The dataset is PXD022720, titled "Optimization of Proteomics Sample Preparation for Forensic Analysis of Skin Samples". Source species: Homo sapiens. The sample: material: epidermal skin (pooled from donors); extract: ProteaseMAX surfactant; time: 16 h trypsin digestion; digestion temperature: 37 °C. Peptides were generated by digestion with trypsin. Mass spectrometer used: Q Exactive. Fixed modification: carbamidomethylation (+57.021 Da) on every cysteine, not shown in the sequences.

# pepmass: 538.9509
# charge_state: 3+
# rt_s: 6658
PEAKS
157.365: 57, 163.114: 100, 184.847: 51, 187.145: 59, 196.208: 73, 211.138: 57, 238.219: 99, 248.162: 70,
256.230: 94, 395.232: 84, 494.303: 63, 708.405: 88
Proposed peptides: {"GSCFIQTLVDVFTK": "fairly high"}
Chemical formula: C73H115N17O22S
Precursor mass error: +11.5 ppm
Species: Homo sapiens
Annotated peaks:
* 248.162 = y2
* 395.232 = y3
* 494.303 = y4
* 708.405 = y6